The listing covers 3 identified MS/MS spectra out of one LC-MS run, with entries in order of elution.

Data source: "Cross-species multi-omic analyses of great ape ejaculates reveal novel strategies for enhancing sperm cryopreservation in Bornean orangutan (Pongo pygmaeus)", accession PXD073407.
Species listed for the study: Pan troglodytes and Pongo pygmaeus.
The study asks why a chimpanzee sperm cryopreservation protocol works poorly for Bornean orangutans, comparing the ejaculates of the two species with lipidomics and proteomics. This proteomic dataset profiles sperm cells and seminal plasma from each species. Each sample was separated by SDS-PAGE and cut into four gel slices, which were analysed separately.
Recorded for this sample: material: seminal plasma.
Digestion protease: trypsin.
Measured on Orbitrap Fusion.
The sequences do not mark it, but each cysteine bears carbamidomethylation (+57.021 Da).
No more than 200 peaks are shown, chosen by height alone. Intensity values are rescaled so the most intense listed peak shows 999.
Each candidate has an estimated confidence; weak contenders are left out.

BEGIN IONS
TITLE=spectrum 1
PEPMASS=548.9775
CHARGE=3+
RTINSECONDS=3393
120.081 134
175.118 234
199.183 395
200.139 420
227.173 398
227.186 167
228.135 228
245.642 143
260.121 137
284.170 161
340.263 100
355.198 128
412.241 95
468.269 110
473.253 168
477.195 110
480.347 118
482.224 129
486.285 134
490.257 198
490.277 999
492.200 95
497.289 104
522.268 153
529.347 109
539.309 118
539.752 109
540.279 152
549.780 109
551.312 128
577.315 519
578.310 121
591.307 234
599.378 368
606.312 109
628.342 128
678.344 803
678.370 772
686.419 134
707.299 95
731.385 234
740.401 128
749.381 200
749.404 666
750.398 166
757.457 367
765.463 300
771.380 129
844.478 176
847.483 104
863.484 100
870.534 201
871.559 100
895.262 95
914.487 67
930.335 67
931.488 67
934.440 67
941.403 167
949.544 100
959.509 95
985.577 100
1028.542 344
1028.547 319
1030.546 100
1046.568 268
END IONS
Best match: LLLTSAPSLATSPAFR
P(correct): 99%
Explained intensity: 46%
Peaks accounted for: 175.118: y1; 490.277: y4; 245.642: y4^2+; 577.315: y5; 678.344: y6; 749.404: y7; 1046.568: y10; 227.173: b2; 340.263: b3; 599.378: b6; 473.253: y4-NH3; 731.385: y7-H2O; 844.478: y8-H2O; 931.488: y9-H2O; 1028.547: y10-H2O; 765.463: b8-H2O; 199.183: a2; 120.081: immonium F

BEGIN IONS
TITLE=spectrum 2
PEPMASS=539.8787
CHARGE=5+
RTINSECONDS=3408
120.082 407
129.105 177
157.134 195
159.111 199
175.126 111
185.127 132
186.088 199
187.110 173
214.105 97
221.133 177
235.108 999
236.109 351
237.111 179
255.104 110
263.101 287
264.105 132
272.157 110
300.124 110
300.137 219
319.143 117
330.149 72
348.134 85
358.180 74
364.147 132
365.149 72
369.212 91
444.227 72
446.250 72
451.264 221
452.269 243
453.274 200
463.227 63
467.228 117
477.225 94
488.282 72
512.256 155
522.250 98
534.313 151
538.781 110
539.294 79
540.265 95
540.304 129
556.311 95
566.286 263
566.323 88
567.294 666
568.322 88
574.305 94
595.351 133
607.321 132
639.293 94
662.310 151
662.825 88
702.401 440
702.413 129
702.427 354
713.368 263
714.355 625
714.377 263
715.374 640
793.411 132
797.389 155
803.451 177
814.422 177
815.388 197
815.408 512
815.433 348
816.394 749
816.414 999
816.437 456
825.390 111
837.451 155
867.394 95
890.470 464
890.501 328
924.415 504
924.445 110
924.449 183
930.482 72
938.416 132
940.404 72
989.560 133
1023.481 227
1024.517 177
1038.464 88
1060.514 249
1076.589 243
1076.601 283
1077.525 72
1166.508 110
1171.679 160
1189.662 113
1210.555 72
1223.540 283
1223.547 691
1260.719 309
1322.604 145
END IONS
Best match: GGANPGFHEAIGDVLALSVSTPAHLHK
P(correct): 99%
Explained intensity: 20%
Peaks accounted for: 534.313: y4; 702.401: y6; 803.451: y7; 890.470: y8; 989.560: y9; 1076.589: y10; 1189.662: y11; 1260.719: y12; 837.451: y24^3+; 186.088: b3; 300.124: b4; 938.416: b10; 1223.547: b13; 1322.604: b14; 1171.679: y11-H2O; 639.293: int. PGFHEA; 120.082: immonium F

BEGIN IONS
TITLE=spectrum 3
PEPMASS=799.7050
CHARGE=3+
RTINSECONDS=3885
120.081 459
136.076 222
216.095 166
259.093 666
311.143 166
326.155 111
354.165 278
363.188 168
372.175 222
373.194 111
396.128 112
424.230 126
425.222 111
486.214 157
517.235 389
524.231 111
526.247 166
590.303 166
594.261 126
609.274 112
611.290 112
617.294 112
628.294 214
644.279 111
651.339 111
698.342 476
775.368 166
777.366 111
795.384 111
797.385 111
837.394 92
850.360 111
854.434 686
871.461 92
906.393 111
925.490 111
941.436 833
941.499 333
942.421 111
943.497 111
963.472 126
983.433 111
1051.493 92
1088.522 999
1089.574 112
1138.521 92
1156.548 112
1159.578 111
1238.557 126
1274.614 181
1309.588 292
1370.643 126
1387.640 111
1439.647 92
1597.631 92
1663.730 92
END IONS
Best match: EEIYFLNTNNAFSGVATYTDK
P(correct): 99%
Explained intensity: 64%
Peaks accounted for: 363.188: y3; 526.247: y4; 698.342: y6; 854.434: y8; 941.436: y9; 1088.522: y10; 1159.578: y11; 1387.640: y13; 259.093: b2; 372.175: b3; 795.384: b6; 1238.557: b10; 1309.588: b11; 609.274: y5-H2O; 837.394: y8-NH3; 628.294: y12-H2O^2+; 1370.643: y13-NH3; 354.165: b3-H2O; 517.235: b4-H2O; 777.366: b6-H2O; 1439.647: b12-NH3; 216.095: int. NT; 120.081: immonium F; 136.076: immonium Y